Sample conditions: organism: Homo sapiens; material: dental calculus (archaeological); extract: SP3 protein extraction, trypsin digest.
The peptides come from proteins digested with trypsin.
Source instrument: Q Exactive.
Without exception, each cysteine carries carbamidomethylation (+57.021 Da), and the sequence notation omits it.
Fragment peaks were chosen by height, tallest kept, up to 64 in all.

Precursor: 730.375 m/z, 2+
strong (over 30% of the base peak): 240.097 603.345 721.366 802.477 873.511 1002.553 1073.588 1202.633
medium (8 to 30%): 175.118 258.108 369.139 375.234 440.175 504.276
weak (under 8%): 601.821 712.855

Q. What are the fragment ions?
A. 175.12 y1 +R | 375.23 y3 +SI | 504.28 y4 +E | 603.35 y5 +V | 802.48 y7 +AK | 873.51 y8 +A | 1002.55 y9 +E | 1073.59 y10 +A | 1202.63 y11 +E | 601.82 y11^2+ | 258.11 b2 +EQ | 240.10 b2-H2O | 369.14 b3-H2O | 440.18 b4-H2O | 721.37 precursor-H2O^2+

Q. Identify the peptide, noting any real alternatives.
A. EQEAEAAKVESIR
ID confidence: 99%